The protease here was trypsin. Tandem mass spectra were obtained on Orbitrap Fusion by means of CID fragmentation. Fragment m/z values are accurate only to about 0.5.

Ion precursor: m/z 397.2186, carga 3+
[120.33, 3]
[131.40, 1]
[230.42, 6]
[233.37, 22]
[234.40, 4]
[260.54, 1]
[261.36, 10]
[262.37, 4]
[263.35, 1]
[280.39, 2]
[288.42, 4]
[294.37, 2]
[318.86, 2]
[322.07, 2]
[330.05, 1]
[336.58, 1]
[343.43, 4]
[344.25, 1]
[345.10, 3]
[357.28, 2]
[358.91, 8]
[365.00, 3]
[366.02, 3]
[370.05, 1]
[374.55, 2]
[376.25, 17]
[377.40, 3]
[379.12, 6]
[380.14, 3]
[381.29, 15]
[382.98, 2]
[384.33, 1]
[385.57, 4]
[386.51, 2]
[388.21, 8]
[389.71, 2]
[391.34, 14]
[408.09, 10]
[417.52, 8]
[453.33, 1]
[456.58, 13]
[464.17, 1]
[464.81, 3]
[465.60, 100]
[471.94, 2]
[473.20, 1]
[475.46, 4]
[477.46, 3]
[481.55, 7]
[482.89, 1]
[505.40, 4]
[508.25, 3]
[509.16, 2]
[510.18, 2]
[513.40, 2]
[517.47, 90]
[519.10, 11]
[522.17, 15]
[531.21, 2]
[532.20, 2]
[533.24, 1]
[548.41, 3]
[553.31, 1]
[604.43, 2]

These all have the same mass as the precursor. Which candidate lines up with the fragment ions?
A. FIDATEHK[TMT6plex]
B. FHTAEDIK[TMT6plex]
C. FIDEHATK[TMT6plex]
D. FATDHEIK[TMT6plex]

Option: C; peptide: FIDEHATK[TMT6plex].

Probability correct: 99%
Peak assignments: {"233.37": "a2", "261.36": "b2", "343.43": "y4 2+", "376.25": "b3 or y1", "391.34": "parent-H2O 3+", "408.09": "y5 2+ or b7 2+", "456.58": "y6-H2O 2+", "465.60": "y6 2+", "477.46": "y2", "505.40": "b4", "522.17": "y7 2+", "548.41": "y3"}